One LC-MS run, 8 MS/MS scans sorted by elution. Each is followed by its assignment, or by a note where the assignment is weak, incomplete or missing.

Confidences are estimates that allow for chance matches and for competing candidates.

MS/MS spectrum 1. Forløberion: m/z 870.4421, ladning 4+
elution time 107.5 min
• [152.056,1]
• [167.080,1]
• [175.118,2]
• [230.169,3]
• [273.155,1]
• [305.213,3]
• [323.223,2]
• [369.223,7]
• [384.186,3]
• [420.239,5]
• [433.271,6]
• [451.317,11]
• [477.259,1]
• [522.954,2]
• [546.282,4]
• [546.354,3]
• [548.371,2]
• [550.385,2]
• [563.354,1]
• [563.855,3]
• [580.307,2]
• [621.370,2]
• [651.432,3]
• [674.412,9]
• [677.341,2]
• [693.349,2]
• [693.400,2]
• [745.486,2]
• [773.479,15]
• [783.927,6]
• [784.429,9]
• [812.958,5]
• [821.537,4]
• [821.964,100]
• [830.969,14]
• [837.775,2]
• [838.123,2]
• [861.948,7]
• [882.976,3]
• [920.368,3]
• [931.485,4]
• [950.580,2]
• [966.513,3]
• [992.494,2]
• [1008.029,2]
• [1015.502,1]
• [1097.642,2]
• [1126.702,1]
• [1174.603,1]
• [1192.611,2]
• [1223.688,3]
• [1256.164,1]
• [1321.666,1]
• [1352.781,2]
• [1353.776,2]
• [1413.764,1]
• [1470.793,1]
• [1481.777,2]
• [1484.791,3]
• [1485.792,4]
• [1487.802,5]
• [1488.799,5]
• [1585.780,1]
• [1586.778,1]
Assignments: 175.118 y1, 305.213 whole tag, 369.223 y3, 433.271 b1, 522.954 y12 3+, 546.354 b2, 563.354 y7 2+, 674.412 b3, 693.400 y6, 745.486 a4, 773.479 b4, 783.927 y12 2+, 784.429 y12 2+ M+1, 882.976 y14 2+, 1352.781 b10-H3PO4, 1353.776 b10-H3PO4 M+1
Possible peptides: {"[+304.2071]-QLQVPTGQLT[+79.9663]PS[+79.9663]PTPGGDDK[+304.2071]PQVPPR": "55%", "[+304.2071]-QLQVPT[+79.9663]GQLTPS[+79.9663]PTPGGDDK[+304.2071]PQVPPR": "20%", "[+304.2071]-QLQVPTGQLTPS[+79.9663]PT[+79.9663]PGGDDK[+304.2071]PQVPPR": "5%"}
Localization is not certain.
Neutral mass: 3477.739 Da

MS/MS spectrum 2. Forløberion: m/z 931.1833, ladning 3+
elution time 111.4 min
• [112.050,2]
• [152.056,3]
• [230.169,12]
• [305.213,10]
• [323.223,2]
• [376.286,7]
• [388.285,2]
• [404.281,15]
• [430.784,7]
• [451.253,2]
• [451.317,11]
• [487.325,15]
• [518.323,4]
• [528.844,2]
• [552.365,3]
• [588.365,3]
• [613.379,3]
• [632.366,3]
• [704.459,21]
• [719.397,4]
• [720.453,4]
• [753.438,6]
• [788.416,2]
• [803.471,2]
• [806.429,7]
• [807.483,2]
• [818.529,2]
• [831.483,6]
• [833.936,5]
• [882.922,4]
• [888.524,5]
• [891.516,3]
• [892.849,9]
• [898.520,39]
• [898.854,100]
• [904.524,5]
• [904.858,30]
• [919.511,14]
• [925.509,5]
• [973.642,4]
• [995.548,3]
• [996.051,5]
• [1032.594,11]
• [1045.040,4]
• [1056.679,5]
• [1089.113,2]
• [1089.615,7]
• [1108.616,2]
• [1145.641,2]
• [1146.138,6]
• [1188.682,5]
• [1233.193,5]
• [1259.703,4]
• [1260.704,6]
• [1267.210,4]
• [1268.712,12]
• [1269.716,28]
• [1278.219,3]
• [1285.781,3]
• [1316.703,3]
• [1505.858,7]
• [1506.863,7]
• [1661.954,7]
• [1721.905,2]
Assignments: 305.213 whole tag, 376.286 a1, 404.281 b1, 430.784 y5 2+, 451.317 y1, 487.325 y6 2+, 518.323 b2, 528.844 y7-H3PO4 2+, 632.366 b3, 704.459 y4, 719.397 b4, 753.438 y11-H3PO4 2+, 788.416 b5-H2O, 806.429 b5, 831.483 y13-H3PO4 2+, 891.516 a6, 898.520 precursor-H3PO4 3+, 898.854 precursor-H3PO4 3+ M+1, 919.511 b6, 925.509 precursor-NH3 3+, 973.642 y6, 995.548 b16-H3PO4 2+, 996.051 b16-H3PO4 2+ M+1, 1032.594 b7, 1056.679 y7-H3PO4, 1089.615 b8, 1145.641 y19-H3PO4 2+, 1146.138 y19-H3PO4 2+ M+1, 1188.682 b9, 1285.781 y9-H3PO4, 1505.858 y11-H3PO4, 1506.863 y11-H3PO4 M+1, 1661.954 y13-H3PO4
Possible peptides: {"[+304.2071]-VNNSSLIGVGYTQT[+79.9663]LRPGVK[+304.2071]": "98%"}
Modified residues: a TMTpro tag on the N-terminus, phosphorylation on T14 and a TMTpro tag on K20
Chemical formula: C108[13C]14H206N29[15N]4O38P
Backbone bonds with an ion: 13 of 19
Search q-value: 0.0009
Neutral mass: 2790.528 Da

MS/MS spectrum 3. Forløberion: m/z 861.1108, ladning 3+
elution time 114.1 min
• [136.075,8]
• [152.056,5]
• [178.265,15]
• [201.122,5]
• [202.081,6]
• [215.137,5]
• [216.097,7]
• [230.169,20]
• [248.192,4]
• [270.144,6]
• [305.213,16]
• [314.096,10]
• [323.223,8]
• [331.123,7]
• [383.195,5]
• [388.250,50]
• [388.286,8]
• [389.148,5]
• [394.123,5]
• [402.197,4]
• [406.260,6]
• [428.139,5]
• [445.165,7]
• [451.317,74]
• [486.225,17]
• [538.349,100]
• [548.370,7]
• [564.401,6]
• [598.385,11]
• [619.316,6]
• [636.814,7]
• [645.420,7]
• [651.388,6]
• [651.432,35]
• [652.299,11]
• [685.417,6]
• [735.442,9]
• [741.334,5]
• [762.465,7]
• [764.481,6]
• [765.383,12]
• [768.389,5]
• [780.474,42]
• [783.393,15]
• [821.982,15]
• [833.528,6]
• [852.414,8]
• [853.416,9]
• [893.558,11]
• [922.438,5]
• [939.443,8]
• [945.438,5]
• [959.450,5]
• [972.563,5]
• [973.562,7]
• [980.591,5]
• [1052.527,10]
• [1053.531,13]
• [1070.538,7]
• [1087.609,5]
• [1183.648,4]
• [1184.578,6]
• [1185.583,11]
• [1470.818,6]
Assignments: 201.122 SL internal, 202.081 NS internal, 216.097 SQ internal, 305.213 whole tag, 331.123 SQD internal, 402.197 SSLN internal, 445.165 NSQD internal, 451.317 y1, 486.225 b1, 538.349 y2, 651.432 y3, 652.299 b3-H2O, 685.417 b4-H3PO4, 762.465 y4-H2O, 765.383 b4-H2O, 780.474 y4, 783.393 b4, 852.414 b5-H2O, 893.558 y5, 939.443 b6-H2O, 972.563 b7-H3PO4, 980.591 y6, 1052.527 b7-H2O, 1070.538 b7, 1184.578 b8
Possible peptides: {"[+304.2071]-T[+79.9663]PSLSSLNSQDSSIEISK[+304.2071]": "98%"}
Modified residues: a TMTpro tag on the N-terminus, phosphorylation on T1 and a TMTpro tag on K18
Chemical formula: C94[13C]14H184N23[15N]4O42P
Backbone bonds with an ion: 10 of 17
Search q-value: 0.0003
Neutral mass: 2580.311 Da

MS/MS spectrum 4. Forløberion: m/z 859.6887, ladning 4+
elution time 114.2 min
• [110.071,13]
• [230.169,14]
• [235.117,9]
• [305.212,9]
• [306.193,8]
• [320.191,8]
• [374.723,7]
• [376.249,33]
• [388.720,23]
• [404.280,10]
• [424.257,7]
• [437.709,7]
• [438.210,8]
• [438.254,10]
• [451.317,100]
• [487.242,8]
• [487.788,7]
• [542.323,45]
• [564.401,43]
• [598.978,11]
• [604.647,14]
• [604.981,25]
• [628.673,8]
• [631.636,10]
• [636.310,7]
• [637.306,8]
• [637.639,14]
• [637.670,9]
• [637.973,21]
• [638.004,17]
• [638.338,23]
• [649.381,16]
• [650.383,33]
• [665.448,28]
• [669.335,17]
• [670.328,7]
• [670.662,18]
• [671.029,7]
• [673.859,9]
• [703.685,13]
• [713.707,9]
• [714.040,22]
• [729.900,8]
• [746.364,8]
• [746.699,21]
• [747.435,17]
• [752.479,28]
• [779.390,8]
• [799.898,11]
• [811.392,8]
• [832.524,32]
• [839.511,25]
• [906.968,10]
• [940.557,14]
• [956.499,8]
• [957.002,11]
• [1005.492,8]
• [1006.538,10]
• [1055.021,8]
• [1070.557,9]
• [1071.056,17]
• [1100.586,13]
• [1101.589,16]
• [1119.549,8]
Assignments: 110.071 imm. H, 235.117 PH internal, 305.212 whole tag, 376.249 b1, 388.720 b5-H3PO4 2+, 437.709 b5 2+, 438.254 b6-H3PO4 2+, 451.317 y1, 487.242 b6 2+, 487.788 b7-H3PO4 2+, 542.323 b3-H3PO4, 564.401 y2, 637.306 b14 3+, 637.639 b14 3+ M+1, 637.973 b14 3+ M+2, 665.448 y3, 670.328 b15 3+, 729.900 b11-H3PO4 2+, 746.364 b17 3+, 746.699 b17 3+ M+1, 752.479 y4, 779.390 b18 3+, 839.511 y5, 940.557 y6, 1100.586 y7, 1101.589 y7 M+1
Possible peptides: {"[+304.2071]-APS[+79.9663]PHVVQENLHSEVVEVC[+57.0215]TSSTLK[+304.2071]": "98%"}
Modified residues: a TMTpro tag on the N-terminus, phosphorylation on S3, carbamidomethylation on C19 and a TMTpro tag on K25
Chemical formula: C133[13C]14H242N35[15N]4O50PS
Backbone bonds with an ion: 13 of 24
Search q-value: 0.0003
Neutral mass: 3434.726 Da

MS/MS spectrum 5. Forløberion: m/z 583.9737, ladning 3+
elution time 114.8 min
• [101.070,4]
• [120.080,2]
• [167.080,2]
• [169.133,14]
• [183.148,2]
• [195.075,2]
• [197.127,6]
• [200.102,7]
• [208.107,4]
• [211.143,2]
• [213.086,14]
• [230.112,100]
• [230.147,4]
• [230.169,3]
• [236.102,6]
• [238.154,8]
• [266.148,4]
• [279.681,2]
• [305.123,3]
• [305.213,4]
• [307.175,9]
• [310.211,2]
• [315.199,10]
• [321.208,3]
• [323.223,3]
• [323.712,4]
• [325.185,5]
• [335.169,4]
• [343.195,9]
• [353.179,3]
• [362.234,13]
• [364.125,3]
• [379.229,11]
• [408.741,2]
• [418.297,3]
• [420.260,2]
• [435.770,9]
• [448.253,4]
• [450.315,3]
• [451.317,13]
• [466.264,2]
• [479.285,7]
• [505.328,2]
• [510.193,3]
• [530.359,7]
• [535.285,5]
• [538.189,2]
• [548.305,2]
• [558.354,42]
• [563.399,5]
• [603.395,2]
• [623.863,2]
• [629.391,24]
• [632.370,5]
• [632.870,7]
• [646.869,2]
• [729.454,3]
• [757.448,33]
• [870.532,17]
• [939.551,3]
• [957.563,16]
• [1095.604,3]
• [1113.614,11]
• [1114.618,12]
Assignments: 101.070 imm. Q, 169.133 PV-CO internal, 183.148 LP-CO internal, 197.127 PV internal, 200.102 AQ internal, 211.143 LP internal, 213.086 y2-NH3, 230.112 y2, 305.213 whole tag, 310.211 PVL internal, 325.185 y3-H2O, 343.195 y3, 362.234 b1, 364.125 S[+79.9663]PV internal, 530.359 a3, 558.354 b3, 629.391 b4, 729.454 a5, 757.448 b5, 870.532 b6, 939.551 b7-H2O, 957.563 b7, 1113.614 b9-H3PO4, 1114.618 b9-H3PO4 M+1
Possible peptides: {"[+304.2071]-GPVAQLSSS[+79.9663]PVLPN": "85%", "[+304.2071]-GPVAQLSS[+79.9663]SPVLPN": "10%"}
Localization is not certain.
Modified residues: a TMTpro tag on the N-terminus and phosphorylation on S9
Chemical formula: C68[13C]7H126N17[15N]2O26P
Backbone bonds with an ion: 8 of 13
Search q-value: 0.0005
Neutral mass: 1748.899 Da
Peptide ends: one end was not made by the enzyme

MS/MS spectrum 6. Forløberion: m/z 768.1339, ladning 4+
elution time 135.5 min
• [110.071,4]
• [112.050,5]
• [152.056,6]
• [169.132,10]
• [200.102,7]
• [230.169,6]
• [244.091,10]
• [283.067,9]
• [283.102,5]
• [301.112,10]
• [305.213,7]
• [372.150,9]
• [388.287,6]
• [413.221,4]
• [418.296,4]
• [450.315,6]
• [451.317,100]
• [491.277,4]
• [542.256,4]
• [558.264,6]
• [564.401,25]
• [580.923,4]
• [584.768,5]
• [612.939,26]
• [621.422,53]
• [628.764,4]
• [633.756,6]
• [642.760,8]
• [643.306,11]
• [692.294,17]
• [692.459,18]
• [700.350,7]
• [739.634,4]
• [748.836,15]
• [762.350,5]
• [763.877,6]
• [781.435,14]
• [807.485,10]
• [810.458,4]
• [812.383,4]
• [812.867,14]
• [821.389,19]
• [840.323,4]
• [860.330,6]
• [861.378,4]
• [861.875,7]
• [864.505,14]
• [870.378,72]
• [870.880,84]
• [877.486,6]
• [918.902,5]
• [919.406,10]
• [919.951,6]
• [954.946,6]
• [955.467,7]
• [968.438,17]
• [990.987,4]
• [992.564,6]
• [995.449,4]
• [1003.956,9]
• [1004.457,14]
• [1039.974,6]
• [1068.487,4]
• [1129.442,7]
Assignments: 110.071 imm. H, 200.102 AAG internal, 244.091 QD internal, 301.112 GAGD internal, 305.213 whole tag, 451.317 y1, 491.277 b2, 564.401 y2, 621.422 y3, 633.756 b8-H2O 2+, 642.760 b8 2+, 643.306 b9-H3PO4 2+, 692.294 b9 2+, 692.459 y4, 748.836 b10 2+, 762.350 b5-H3PO4, 763.877 precursor-NH3 4+, 807.485 y5, 812.867 b11 2+, 821.389 b12-H3PO4 2+, 860.330 b5, 861.378 b12-H2O 2+, 861.875 b12-H2O 2+ M+1, 864.505 y6, 870.378 b12 2+, 870.880 b12 2+ M+1, 918.902 b13 2+, 919.406 b13 2+ M+1, 968.438 b14 2+, 992.564 y8, 995.449 b15-NH3 2+, 1003.956 b15 2+, 1004.457 b15 2+ M+1, 1129.442 b7-H2O
Possible peptides: {"[+304.2071]-ADS[+79.9663]SDWTHVLQDPVAAGAGDAGLK[+304.2071]": "50%", "[+304.2071]-ADSS[+79.9663]DWTHVLQDPVAAGAGDAGLK[+304.2071]": "50%"}
Localization is not certain.
Neutral mass: 3068.506 Da

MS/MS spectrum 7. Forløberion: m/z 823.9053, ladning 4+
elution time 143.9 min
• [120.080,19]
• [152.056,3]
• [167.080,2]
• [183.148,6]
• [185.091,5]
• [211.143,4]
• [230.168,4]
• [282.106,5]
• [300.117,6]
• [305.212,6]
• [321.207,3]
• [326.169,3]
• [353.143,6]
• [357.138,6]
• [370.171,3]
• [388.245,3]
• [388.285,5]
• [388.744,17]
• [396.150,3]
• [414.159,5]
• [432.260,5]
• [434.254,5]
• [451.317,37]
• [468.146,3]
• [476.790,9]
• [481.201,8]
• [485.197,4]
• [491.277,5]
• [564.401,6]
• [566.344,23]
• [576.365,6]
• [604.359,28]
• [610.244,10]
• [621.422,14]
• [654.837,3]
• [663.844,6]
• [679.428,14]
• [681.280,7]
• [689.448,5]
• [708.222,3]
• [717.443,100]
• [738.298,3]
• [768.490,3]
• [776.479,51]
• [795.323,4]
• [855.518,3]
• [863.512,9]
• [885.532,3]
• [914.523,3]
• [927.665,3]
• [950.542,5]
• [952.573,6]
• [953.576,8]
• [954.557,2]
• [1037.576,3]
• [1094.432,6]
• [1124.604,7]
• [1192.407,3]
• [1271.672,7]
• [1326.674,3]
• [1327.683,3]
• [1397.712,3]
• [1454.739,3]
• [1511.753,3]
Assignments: 120.080 imm. F, 167.080 PS-H2O internal, 183.148 LP-CO internal, 185.091 PS internal, 211.143 LP internal, 282.106 PSD-H2O internal, 300.117 PSD internal, 305.212 whole tag, 326.169 PLD internal, 357.138 GPSD internal, 388.744 y4 2+, 432.260 y5 2+, 434.254 b1, 451.317 y1, 491.277 b2, 566.344 y2, 576.365 a3, 604.359 b3, 679.428 y3, 689.448 a4, 708.222 PAS[+79.9663]DQE internal, 717.443 b4, 776.479 y4, 863.512 y5, 885.532 b6, 950.542 y6, 954.557 b7-H3PO4, 1037.576 y7, 1124.604 y8, 1271.672 y9, 1326.674 b10-H3PO4, 1327.683 b10-H3PO4 M+1, 1397.712 b11-H3PO4, 1454.739 b12-H3PO4, 1511.753 b13-H3PO4
Possible peptides: {"[+304.2071]-EGLLPAS[+79.9663]DQEAGGPSDIFSSSSPLDK[+304.2071]": "98%"}
Modified residues: a TMTpro tag on the N-terminus, phosphorylation on S7 and a TMTpro tag on K26
Chemical formula: C127[13C]14H225N30[15N]4O53P
Backbone bonds with an ion: 14 of 25
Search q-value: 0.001
Neutral mass: 3291.592 Da

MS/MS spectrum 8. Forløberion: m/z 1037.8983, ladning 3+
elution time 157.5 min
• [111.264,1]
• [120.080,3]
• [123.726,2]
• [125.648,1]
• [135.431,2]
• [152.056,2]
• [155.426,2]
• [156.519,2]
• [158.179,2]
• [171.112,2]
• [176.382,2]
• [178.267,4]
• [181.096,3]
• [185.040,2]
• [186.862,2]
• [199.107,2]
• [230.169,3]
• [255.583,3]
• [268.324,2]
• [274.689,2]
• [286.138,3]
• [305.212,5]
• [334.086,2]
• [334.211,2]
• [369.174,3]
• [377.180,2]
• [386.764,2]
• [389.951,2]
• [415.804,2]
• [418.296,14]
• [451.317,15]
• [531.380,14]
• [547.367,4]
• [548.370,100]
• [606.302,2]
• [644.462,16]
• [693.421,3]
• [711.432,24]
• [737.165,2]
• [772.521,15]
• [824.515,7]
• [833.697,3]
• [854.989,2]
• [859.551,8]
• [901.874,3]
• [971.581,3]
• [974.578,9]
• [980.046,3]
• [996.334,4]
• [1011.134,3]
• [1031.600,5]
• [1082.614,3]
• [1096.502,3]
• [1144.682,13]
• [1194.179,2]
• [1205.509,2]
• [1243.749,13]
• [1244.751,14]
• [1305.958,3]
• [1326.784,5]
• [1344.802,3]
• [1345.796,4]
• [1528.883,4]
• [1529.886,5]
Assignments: 120.080 imm. F, 171.112 GL internal, 181.096 TP-H2O internal, 199.107 TP internal, 274.689 y2 2+, 286.138 N[+0.9840]GL internal, 305.212 whole tag, 377.180 TQF internal, 418.296 b1, 451.317 y1, 531.380 b2, 548.370 y2, 644.462 b3, 693.421 y3-H2O, 711.432 y3, 772.521 b4, 824.515 y4, 859.551 b5, 971.581 y5, 974.578 b6, 1031.600 b7, 1082.614 y6-NH3, 1144.682 b8, 1243.749 b9, 1244.751 b9 M+1, 1326.784 b10-H3PO4, 1528.883 b12-H3PO4, 1529.886 b12-H3PO4 M+1
Possible peptides: {"[+304.2071]-LIIQSN[+0.9840]GLVT[+79.9663]TTPTSTQFLYPK[+304.2071]": "90%"}
Modified residues: a TMTpro tag on the N-terminus, deamidation on N6, phosphorylation on T10 and a TMTpro tag on K22
Chemical formula: C127[13C]14H230N27[15N]4O44P
Backbone bonds with an ion: 14 of 21
Neutral mass: 3110.673 Da

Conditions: Phosphoproteomics runs (pSer/pThr/pTyr) of TMT-labelled multiplexed samples, acquired in several TMT batches, each fractionated before LC-MS. TMT-labelled peptides enriched for phosphopeptides (pS/pT/pY), fractionated, analysed by LC-MS with a 180 min gradient. Conditions of this sample: fraction: 1. Proteins were digested with trypsin. How were the ions fragmented? By HCD.